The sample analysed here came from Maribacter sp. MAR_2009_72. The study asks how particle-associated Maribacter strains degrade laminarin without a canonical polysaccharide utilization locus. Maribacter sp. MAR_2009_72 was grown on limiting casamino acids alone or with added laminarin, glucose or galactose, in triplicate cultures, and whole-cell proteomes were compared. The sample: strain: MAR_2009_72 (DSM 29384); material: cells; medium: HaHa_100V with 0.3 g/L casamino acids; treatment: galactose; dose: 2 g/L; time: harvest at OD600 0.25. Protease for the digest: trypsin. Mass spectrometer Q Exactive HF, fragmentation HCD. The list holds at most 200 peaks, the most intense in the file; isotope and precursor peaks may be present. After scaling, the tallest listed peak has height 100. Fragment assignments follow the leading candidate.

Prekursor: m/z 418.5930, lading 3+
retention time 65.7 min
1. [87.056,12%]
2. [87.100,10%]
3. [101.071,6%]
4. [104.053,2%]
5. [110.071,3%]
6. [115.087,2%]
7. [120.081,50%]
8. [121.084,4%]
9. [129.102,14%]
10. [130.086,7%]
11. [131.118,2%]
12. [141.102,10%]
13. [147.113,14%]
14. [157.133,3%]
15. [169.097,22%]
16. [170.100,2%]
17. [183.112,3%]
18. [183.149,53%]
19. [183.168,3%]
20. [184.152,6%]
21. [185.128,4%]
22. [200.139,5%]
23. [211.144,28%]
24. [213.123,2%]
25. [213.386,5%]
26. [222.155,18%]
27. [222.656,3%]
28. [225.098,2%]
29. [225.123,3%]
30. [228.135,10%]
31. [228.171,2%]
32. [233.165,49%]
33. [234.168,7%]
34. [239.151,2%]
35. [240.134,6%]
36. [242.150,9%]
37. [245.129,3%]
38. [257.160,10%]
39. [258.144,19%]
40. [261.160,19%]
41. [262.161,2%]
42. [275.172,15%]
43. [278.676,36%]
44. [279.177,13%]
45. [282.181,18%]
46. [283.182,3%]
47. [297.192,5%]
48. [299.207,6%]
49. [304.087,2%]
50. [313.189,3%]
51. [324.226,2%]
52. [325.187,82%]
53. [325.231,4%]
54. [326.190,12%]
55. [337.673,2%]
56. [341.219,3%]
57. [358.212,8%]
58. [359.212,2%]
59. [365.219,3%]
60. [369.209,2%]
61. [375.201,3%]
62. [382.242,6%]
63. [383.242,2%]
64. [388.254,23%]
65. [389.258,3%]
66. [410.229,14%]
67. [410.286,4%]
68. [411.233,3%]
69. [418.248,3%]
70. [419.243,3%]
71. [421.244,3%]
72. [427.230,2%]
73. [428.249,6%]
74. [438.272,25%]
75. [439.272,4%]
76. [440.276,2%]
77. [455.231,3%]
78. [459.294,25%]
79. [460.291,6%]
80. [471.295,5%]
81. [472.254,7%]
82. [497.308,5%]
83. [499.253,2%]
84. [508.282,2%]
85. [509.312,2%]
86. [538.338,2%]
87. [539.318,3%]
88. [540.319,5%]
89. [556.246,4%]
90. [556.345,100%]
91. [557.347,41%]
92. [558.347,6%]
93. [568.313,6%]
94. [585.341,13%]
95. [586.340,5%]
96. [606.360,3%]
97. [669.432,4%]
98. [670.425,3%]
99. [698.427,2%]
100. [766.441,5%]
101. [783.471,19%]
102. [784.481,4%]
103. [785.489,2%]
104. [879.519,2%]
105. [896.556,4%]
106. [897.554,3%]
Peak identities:
147.113 y_1 +K
275.172 y_2 +Q
388.254 y_3 +L
459.294 y_4 +A
556.345 y_5 +P
278.676 y_5++
669.432 y_6 +L
783.471 y_7 +N
896.556 y_8 +I
497.308 y_9++ +P
261.160 b_2 +IF
358.212 b_3 +P
471.295 b_4 +I
585.341 b_5 +N
698.427 b_6 +L
129.102 y_1-H2O
130.086 y_1-NH3
257.160 y_2-H2O
258.144 y_2-NH3
539.318 y_5-NH3
766.441 y_7-NH3
568.313 b_5-NH3
233.165 a_2
557.347 a_5
670.425 a_6
141.102 internal PA-CO
157.133 internal AL-CO
169.097 internal PA
183.149 internal PI-CO
185.128 internal AL
200.139 internal IN-CO
211.144 internal PI
228.135 internal IN
242.150 internal LQ
245.129 internal FP
282.181 internal LPA
313.189 internal ALQ
325.187 internal PIN
341.219 internal INL
438.272 internal PINL
472.254 internal FPIN
606.360 internal PINLPA
87.056 immonium N
101.071 immonium Q
120.081 immonium F
121.084 immonium F M+1
170.100 internal PA M+1
184.152 internal PI-CO M+1
234.168 a_2 M+1
262.161 b_2 M+1
279.177 y_5++ M+1
283.182 internal LPA M+1
326.190 internal PIN M+1
359.212 b_3 M+1
389.258 y_3 M+1
439.272 internal PINL M+1
440.276 internal PINL M+2
558.347 a_5 M+1
586.340 b_5 M+1
784.481 y_7 M+1
785.489 y_7 M+2
897.554 y_8 M+1
Top hit: IFPINLPALQK, very high
Mods: none
Formula: C61H100N14O14
Explained intensity: 84%